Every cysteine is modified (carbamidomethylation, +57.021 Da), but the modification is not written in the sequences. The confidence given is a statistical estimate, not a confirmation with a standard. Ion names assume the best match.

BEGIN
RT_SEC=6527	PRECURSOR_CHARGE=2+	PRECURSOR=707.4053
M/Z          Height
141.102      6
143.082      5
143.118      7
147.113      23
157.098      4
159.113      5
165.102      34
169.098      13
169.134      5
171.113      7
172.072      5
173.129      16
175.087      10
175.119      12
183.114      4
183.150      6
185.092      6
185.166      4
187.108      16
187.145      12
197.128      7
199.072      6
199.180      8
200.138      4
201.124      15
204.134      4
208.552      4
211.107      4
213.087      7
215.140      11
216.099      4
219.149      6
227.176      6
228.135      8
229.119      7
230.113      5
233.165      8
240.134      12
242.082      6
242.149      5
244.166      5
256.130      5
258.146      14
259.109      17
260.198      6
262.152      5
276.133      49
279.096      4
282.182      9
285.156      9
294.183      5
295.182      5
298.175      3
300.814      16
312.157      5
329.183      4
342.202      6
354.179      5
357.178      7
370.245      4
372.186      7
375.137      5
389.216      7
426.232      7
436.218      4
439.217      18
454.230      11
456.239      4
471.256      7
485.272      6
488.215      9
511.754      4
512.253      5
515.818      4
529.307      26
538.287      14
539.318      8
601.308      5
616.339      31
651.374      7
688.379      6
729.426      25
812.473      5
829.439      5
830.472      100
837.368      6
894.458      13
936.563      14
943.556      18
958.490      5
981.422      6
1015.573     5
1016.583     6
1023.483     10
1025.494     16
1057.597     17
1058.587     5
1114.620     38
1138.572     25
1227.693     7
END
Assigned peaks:
159.113	a(2)
169.098	b(2)-H2O
175.119	y(1)
187.108	b(2)
240.134	internal SIG-H2O
256.130	internal SPA
258.146	internal SIG
262.152	y(2)
282.182	b(3)-H2O
285.156	internal IGN
298.175	internal LSP
329.183	internal NIT
372.186	internal SIGN
454.230	b(5)-NH3
471.256	b(5)
529.307	y(5)
616.339	y(6)
729.426	y(7)
812.473	y(8)-H2O
830.472	y(8)
943.556	y(9)
1057.597	y(10)
1114.620	y(11)
1227.693	y(12)
Candidate: VSIGNITLSPAVSR (confident, 99%)
Elemental formula: C61H108N18O20
Theoretical neutral mass: 1412.7987 Da
Precursor error: -1.9 ppm
Intensity explained: 38%
Bond coverage: 10 of 13
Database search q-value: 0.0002
From protein: F-BAR domain only protein 2 (Fcho2, D3ZYR1)

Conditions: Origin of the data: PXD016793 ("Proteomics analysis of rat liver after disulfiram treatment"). This one is from Rattus norvegicus. The study asks how long-term dietary disulfiram changes the liver proteome in relation to its anti-obesity effects. Male Sprague-Dawley rats were fed standard diet alone or supplemented with a low or high dose of disulfiram for 12 weeks (8 per group). Livers were analysed by label-free proteomics. Recorded for this sample: strain: Sprague-Dawley; material: liver; treatment: none (standard diet alone); dose: 0 mg/kg body weight; medium: standard diet; time: 12 weeks. The sample was digested using trypsin. The mass spectrometer used was Q Exactive, with HCD as the fragmentation method.